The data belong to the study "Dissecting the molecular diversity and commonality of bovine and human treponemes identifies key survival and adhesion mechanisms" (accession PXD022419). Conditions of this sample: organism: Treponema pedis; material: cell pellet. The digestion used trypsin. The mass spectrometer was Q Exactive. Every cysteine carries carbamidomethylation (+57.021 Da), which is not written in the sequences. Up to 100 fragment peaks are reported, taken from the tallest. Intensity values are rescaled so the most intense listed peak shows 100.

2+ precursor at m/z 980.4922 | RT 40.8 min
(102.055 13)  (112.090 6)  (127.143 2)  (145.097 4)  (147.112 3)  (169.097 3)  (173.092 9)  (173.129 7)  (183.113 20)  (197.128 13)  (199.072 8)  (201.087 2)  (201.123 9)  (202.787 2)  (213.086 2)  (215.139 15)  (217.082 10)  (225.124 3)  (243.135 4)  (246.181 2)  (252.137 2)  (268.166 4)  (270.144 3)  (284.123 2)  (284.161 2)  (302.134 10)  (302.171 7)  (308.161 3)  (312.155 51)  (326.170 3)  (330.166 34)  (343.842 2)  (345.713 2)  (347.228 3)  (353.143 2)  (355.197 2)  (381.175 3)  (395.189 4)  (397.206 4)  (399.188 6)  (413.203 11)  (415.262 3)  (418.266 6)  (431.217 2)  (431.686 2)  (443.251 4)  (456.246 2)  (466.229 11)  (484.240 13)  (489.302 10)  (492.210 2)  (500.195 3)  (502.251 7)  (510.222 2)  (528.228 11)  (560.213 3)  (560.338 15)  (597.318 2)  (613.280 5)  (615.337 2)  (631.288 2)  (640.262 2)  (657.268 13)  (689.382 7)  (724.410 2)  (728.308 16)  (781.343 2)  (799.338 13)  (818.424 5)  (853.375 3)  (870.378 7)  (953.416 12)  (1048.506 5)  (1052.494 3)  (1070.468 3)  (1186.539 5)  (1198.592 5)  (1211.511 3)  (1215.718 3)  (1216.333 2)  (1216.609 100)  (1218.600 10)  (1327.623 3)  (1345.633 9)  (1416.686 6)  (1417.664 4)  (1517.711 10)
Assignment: LSEITAEPATEEEAAATVK [secure]
PTMs: none | Theoretical neutral mass: 1958.9684 Da | Explained intensity: 68% | Cleavages seen: 15 of 18 | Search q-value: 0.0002 | From protein: Trans-2-enoyl-CoA reductase [NADH] (fabV, S5ZPF0) | Protein positions: 180-198 | Neutral mass: 1958.970 Da | Order not shown by the fragments: L1-S2, P8-A9, T10-E11
Assigned peaks: 102.055 imm(E), 145.097 internal TA-28, 147.112 y1, 169.097 internal PA, 173.092 internal TA, 173.129 a2, 183.113 b2-18, 197.128 internal IT-18, 199.072 internal SE-18, 201.087 internal AE, 201.123 b2, 215.139 internal IT, 217.082 internal SE, 225.124 internal EI-18, 243.135 internal EI, 246.181 y2, 270.144 internal PAT, 284.123 internal TAE-18, 302.134 internal TAE, 302.171 a3, 312.155 b3-18, 330.166 b3, 347.228 y3, 399.188 internal TAEP, 418.266 y4, 443.251 b4, 489.302 y5, 528.228 internal PATEE, 560.338 y6, 597.318 b6-18, 615.337 b6, 657.268 internal PATEEE, 689.382 y7, 818.424 y8, 1048.506 y10, 1198.592 y12-18, 1216.609 y12, 1327.623 y13-18, 1345.633 y13, 1416.686 y14